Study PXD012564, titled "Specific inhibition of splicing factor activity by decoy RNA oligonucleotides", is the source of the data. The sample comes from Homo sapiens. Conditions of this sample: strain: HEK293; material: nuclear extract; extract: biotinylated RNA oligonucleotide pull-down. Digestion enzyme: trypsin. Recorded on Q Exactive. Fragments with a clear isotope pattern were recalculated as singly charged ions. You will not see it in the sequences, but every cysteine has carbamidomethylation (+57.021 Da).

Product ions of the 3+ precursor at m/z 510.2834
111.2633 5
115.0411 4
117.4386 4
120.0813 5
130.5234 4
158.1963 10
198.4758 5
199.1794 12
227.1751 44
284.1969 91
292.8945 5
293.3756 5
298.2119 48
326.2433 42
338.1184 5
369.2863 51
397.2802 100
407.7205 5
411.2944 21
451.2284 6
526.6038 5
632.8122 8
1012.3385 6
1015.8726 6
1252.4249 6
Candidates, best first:
* LLAVKEFESHLDK: 60%
Measured neutral mass: 1527.828 Da
Annotated peaks: 227.1751: b_2; 298.2119: b_3; 397.2802: b_4; 199.1794: a_2; 369.2863: a_4; 284.1969: int LAV; 120.0813: immonium F